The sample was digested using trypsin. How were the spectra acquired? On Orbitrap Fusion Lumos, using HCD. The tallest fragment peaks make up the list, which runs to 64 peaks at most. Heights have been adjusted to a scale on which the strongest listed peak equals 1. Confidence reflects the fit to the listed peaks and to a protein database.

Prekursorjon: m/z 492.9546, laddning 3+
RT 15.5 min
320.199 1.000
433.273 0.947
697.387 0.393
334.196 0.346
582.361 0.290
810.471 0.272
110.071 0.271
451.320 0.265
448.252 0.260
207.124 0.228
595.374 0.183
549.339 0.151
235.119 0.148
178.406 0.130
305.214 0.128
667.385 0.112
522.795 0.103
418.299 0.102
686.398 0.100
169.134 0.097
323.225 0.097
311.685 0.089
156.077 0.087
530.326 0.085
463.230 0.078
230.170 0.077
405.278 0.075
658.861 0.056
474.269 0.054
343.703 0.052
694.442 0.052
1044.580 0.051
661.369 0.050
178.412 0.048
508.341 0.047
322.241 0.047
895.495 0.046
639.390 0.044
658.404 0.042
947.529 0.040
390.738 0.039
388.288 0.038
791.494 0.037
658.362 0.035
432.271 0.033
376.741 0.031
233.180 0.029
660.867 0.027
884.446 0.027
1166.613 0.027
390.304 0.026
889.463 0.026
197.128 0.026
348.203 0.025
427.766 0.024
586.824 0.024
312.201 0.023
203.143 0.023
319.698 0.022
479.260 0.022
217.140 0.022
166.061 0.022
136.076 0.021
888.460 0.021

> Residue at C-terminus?
It is lysine (K).

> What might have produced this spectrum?
(+304.21)-QPHLDMK(+304.21)
Conf.: 99%

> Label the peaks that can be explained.
- 110.071: H immonium
- 207.124: int PH-CO
- 235.119: int PH
- 305.214: intact tag
- 334.196: b3++
- 348.203: int PHL
- 390.738: b4++
- 405.278: a1
- 433.273: b1
- 448.252: b5++
- 451.320: y1
- 463.230: int PHLD
- 474.269: y5++
- 522.795: y6++
- 530.326: b2
- 582.361: y2
- 639.390: a3
- 667.385: b3
- 697.387: y3
- 810.471: y4
- 895.495: b5
- 947.529: y5
- 1044.580: y6

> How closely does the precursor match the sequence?
The calculated m/z is 492.9545, so the error is +0.3 ppm.

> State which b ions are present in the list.
b1, b2, b3, b4 and b5.

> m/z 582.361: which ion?
For m/z 582.361, the assignment is y2: the last 2 residues (MK), charge 1+.